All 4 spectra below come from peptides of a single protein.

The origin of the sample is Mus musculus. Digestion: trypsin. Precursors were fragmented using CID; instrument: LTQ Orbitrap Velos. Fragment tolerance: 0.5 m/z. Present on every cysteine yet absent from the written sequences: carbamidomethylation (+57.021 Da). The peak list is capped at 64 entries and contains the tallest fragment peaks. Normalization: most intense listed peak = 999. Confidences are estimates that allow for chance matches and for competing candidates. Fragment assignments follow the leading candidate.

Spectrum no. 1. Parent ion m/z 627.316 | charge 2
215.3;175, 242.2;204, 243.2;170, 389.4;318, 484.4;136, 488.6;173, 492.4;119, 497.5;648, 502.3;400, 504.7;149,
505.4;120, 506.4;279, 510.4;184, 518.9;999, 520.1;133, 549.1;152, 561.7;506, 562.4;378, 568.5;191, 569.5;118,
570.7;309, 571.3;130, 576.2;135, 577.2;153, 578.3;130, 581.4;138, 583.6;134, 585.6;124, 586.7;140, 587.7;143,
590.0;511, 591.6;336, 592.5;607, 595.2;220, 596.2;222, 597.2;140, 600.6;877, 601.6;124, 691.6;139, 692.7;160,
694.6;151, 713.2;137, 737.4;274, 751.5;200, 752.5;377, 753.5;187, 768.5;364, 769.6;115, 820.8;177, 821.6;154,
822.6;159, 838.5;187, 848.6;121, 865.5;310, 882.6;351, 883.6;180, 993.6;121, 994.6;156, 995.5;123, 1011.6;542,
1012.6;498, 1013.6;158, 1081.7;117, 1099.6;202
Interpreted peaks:
* 242.2 = y2 +SK(+8)
* 389.4 = y3 +F
* 502.3 = y4 +L
* 768.5 = y6 +HE
* 882.6 = y7 +N
* 1011.6 = y8 +E
* 506.4 = y8^2
* 752.5 = b6
* 865.5 = b7 +L
* 1099.6 = b9 +FS
* 751.5 = y6-NH3
* 993.6 = y8-H2O
* 1081.7 = b9-H2O
* 215.3 = a2
* 994.6 = b8-H2O or y8-NH3
* 753.5 = b6+i
* 769.6 = y6+i
* 883.6 = y7+i
Peptide matches: {"LEENHELFSK(+8)": "almost certain"}

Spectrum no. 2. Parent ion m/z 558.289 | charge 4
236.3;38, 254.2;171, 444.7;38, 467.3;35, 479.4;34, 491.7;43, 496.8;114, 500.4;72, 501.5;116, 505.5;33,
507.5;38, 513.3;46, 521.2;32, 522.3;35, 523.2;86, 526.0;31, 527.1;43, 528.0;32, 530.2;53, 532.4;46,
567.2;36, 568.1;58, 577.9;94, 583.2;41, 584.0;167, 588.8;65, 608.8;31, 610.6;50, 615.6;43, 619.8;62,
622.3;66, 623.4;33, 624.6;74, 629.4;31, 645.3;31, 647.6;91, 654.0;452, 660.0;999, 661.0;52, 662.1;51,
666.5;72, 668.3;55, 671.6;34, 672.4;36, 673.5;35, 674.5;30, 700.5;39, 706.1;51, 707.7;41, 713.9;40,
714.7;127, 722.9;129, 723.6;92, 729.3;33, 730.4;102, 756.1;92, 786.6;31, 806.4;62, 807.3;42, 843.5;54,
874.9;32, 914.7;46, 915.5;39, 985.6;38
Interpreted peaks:
* 254.2 = y2 +VK(+8)
* 467.3 = b4
* 496.8 = b9^2
* 660.0 = b18^3
* 523.2 = b10-H2O^2
* 730.4 = a7
Peptide matches: {"IDHTGFSPHAAIYSTR(+10)PDVK(+8)": "almost certain"}

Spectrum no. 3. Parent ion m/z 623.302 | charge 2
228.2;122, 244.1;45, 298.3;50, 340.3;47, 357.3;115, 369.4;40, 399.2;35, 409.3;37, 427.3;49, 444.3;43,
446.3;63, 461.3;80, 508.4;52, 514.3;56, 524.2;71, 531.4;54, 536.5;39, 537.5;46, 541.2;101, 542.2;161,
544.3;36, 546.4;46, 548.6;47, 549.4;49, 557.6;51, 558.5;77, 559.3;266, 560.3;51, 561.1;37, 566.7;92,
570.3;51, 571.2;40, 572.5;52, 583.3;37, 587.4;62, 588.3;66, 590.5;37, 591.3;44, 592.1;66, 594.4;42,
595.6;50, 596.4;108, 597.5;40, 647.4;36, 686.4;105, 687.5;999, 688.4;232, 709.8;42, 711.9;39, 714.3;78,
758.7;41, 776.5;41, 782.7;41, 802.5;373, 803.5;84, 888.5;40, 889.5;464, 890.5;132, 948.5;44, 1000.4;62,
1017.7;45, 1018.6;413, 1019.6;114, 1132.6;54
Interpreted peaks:
* 298.3 = y2 +LR(+10)
* 461.3 = y3 +Y
* 590.5 = y4 +E
* 687.5 = y5 +P
* 802.5 = y6 +D
* 889.5 = y7 +S
* 1018.6 = y8 +E
* 1132.6 = y9 +N
* 566.7 = y9^2
* 228.2 = b2 +IN
* 357.3 = b3 +E
* 559.3 = b5 +SD
* 948.5 = b8 +PEY
* 572.5 = y4-H2O
* 340.3 = b3-NH3
* 427.3 = b4-NH3
* 541.2 = b5-H2O
* 542.2 = b5-NH3
* 560.3 = b5+i
* 688.4 = y5+i
* 803.5 = y6+i
* 890.5 = y7+i
* 1019.6 = y8+i
Peptide matches: {"INESDPEYLR(+10)": "almost certain"}

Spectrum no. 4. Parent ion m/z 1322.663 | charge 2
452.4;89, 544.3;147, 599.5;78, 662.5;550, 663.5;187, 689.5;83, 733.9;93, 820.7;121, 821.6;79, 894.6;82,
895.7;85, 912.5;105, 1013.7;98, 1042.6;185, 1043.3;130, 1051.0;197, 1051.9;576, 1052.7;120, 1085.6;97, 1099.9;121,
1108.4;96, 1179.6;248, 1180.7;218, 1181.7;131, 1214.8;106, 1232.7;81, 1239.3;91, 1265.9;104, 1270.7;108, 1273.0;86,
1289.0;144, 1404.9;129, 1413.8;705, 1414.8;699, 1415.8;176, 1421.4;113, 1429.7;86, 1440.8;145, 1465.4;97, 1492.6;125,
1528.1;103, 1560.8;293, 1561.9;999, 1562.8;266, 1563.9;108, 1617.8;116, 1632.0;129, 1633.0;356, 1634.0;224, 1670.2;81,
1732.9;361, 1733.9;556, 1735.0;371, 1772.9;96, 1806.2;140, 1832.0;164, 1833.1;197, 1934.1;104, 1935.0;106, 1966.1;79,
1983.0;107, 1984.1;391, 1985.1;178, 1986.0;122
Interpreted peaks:
* 452.4 = y4
* 662.5 = y6 +PL
* 1179.6 = y11
* 1413.8 = y13 +SF
* 1560.8 = y14 +F
* 1632.0 = y15 +A
* 1732.9 = y16 +T
* 1832.0 = y17 +V
* 1051.0 = y20^2 +PAT
* 544.3 = b5
* 912.5 = b9
* 1013.7 = b10 +T
* 1983.0 = b19
* 894.6 = b9-H2O
* 663.5 = y6+i
* 1180.7 = y11+i
* 1414.8 = y13+i
* 1833.1 = y17+i
Peptide matches: {"SDVEIPATVTAFSFEDDSAPLSPLK(+8)": "almost certain"}

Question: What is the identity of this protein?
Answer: Gamma-adducin (Add3, Q9QYB5).

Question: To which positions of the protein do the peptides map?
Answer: INESDPEYLR (28-37), IDHTGFSPHAAIYSTRPDVK (208-227), SDVEIPATVTAFSFEDDSAPLSPLK (402-426), LEENHELFSK (608-617).

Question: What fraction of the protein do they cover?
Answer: Coverage by residue: 65 of 706 (9%).